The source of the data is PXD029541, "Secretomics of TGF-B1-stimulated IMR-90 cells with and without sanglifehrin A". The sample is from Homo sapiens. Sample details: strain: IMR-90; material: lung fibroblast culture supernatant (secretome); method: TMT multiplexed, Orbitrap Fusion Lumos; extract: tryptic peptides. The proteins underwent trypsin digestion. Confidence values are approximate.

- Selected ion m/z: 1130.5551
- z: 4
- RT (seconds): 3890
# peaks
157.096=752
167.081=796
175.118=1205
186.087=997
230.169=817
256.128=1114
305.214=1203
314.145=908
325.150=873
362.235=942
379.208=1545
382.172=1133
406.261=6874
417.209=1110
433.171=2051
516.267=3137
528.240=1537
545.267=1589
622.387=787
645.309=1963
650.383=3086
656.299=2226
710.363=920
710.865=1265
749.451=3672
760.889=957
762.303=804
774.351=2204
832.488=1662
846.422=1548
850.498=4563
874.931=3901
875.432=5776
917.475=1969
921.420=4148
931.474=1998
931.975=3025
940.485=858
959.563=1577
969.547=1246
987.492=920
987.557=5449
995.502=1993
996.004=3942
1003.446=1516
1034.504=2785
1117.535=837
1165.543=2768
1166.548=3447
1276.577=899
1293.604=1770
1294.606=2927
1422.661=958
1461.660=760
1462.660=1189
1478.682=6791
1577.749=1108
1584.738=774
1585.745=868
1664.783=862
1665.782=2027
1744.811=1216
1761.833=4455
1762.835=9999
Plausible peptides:
  [TMTpro]-TPFVTHPGYDTGNGIQLPGTSGQQPSVGQQMIFEEHGFR: 99%
Modifications: a TMTpro tag on the N-terminus | Monoisotopic mass: 4518.1987 Da | Mass error: -1.6 ppm | Bonds covered: 24 of 38 | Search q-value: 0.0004 | Protein: Fibronectin (FN1, P02751) | Position in protein: 2111-2149 | Observed mass: 4518.191 Da
Peak identities:
* 175.118 = y(1)
* 379.208 = y(3)
* 516.267 = y(4)
* 645.309 = y(5)
* 774.351 = y(6)
* 921.420 = y(7)
* 1034.504 = y(8)
* 1165.543 = y(9)
* 1293.604 = y(10)
* 1478.682 = y(12)
* 1577.749 = y(13)
* 1664.783 = y(14)
* 1761.833 = y(15)
* 406.261 = b(1)
* 650.383 = b(3)
* 749.451 = b(4)
* 850.498 = b(5)
* 987.557 = b(6)
* 710.363 = b(10)++
* 760.889 = b(11)++
* 846.422 = b(13)++
* 874.931 = b(14)++
* 931.474 = b(15)++
* 995.502 = b(16)++
* 1276.577 = y(10)-NH3
* 1461.660 = y(12)-NH3
* 1744.811 = y(15)-NH3
* 832.488 = b(5)-H2O
* 969.547 = b(6)-H2O
* 622.387 = a(3)
* 959.563 = a(6)
* 157.096 = int VG
* 186.087 = int GQ
* 256.128 = int PGT
* 314.145 = int GQQ
* 433.171 = int PGYD
* 528.240 = int PGTSGQ
* 305.214 = tag ion
* 710.865 = b(10)++ 13C
* 875.432 = b(14)++ 13C
* 931.975 = b(15)++ 13C
* 996.004 = b(16)++ 13C
* 1166.548 = y(9) 13C
* 1462.660 = y(12)-NH3 13C